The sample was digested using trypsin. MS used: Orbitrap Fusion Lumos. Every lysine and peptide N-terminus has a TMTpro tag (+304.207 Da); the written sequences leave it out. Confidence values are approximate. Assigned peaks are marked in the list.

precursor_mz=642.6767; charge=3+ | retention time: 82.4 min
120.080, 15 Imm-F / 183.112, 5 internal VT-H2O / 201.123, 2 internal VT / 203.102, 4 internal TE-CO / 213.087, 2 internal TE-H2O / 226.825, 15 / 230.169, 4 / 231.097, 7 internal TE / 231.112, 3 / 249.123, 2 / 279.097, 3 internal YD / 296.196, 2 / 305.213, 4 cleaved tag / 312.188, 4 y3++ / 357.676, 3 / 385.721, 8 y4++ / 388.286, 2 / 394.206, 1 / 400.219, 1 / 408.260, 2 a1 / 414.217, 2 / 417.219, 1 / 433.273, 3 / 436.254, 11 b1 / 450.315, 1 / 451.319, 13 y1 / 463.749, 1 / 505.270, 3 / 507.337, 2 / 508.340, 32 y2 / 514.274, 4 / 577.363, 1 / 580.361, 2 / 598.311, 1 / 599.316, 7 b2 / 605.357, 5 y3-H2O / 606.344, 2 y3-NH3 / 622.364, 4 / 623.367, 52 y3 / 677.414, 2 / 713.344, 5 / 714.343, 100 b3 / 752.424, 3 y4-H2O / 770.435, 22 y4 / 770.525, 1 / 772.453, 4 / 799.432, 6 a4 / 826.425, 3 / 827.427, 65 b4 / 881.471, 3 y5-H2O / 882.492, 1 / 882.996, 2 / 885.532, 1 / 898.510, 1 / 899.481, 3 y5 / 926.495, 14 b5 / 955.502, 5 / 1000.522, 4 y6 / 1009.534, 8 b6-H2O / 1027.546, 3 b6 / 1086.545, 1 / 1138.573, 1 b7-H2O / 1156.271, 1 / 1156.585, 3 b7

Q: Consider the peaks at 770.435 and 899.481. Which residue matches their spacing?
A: Delta = 129.046; match: glutamate (E) (residue mass 129.043).

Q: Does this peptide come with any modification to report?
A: Yes, namely deamidation on N9.

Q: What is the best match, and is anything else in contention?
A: MYDIVTEFN[Deamidated]GK
Posterior probability: 0.99

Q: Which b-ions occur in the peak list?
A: b1, b2, b3, b4, b5, b6 and b7.

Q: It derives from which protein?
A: Probable periplasmic serine endoprotease DegP-like (algY, Q6MJH7), residues 315 to 325.

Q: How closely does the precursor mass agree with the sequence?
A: By calculation the m/z is 642.6773, which means an error of -1.0 ppm.